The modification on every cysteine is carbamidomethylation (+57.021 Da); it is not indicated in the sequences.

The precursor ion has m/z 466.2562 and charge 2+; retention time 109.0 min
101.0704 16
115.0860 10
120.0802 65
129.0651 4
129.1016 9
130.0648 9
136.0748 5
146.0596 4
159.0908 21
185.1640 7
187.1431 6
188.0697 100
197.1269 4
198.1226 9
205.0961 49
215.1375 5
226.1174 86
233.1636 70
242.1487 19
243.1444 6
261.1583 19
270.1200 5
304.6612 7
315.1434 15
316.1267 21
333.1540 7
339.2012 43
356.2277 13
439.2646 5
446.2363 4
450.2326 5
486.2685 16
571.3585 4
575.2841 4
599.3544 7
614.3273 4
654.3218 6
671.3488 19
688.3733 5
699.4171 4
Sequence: FLPQLQW
Match probability: 98%
Chemical formula: C47H66N10O10
Precursor mass error: +1.6 ppm
Backbone bonds with an ion: 4 of 6
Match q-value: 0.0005
Annotated peaks:
101.0704 16 Imm-Q
115.0860 10 unknown
120.0802 65 Imm-F
129.0651 4 unknown
129.1016 9 unknown
130.0648 9 unknown
136.0748 5 unknown
146.0596 4 unknown
159.0908 21 Imm-W
185.1640 7 unknown
187.1431 6 unknown
188.0697 100 unknown
197.1269 4 unknown
198.1226 9 int. PQ-CO
205.0961 49 y1
215.1375 5 unknown
226.1174 86 int. PQ
233.1636 70 a2
242.1487 19 int. QL
243.1444 6 unknown
261.1583 19 b2
270.1200 5 unknown
304.6612 7 unknown
315.1434 15 y2-H2O
316.1267 21 y2-NH3
333.1540 7 y2
339.2012 43 int. LPQ
356.2277 13 unknown
439.2646 5 unknown
446.2363 4 y3
450.2326 5 unknown
486.2685 16 b4
571.3585 4 a5
575.2841 4 unknown
599.3544 7 b5
614.3273 4 unknown
654.3218 6 y5-NH3
671.3488 19 y5
688.3733 5 unknown
699.4171 4 unknown

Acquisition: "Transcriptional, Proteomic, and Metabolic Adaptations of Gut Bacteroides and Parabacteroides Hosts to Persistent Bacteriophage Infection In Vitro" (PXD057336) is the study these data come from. The sample was digested using trypsin. Peptides were fragmented with HCD and the spectra were recorded on Orbitrap Exploris 480.